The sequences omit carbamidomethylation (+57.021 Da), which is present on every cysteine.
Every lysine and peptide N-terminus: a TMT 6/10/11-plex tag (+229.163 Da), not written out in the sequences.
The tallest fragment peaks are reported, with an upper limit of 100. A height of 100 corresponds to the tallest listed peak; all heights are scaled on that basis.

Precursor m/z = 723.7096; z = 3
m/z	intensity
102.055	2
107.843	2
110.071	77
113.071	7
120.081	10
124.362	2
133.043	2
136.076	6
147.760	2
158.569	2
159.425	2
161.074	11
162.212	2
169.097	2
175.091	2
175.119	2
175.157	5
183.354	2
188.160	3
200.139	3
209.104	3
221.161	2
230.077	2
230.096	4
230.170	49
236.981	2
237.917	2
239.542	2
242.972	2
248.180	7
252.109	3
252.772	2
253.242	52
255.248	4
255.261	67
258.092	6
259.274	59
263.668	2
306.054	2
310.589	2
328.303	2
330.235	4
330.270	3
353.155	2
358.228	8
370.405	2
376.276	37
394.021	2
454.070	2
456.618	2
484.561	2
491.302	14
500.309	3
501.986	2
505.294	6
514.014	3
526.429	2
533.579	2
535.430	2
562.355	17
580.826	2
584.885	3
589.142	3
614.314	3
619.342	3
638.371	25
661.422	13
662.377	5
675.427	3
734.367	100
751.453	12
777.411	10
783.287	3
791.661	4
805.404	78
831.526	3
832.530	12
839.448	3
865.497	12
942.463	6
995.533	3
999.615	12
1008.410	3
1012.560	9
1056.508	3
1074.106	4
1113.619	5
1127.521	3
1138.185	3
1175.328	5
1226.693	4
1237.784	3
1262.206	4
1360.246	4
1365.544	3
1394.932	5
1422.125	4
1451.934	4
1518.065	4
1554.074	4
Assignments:
* 110.071 = immonium H
* 120.081 = immonium F
* 209.104 = int. AH
* 230.077 = int. ND
* 230.170 = whole tag
* 252.109 = int. HN
* 330.235 = a1+
* 353.155 = int. HNT
* 358.228 = b1+
* 376.276 = y1+
* 491.302 = y2+
* 505.294 = b2+
* 619.342 = b3+
* 638.371 = y3+
* 734.367 = b4+
* 751.453 = y4+
* 777.411 = a5+
* 805.404 = b5+
* 865.497 = y5+
* 942.463 = b6+
* 995.533 = y6-NH3+
* 1012.560 = y6+
* 1056.508 = b7+
* 1113.619 = y7+
Peptide call: QFNDAHNTFNLFDK
Confidence in the match: confident
Next best: nothing close
Modifications: only the fixed ones | Chemical formula: C93[13C]8H147N23[15N]2O28 | Calculated monoisotopic mass: 2168.1056 Da

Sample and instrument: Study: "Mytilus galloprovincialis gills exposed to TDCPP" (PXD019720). The origin of the sample is Mytilus galloprovincialis. Sample details: run type: fraction series; material: gills; mixed conditions: control, solvent control (acetone) and TDCPP 10 µg/L at 7 and 28 days; extract: high pH reversed-phase peptide fraction; fraction: fraction 7. Digestion enzyme: trypsin. Which instrument? LTQ Orbitrap Elite.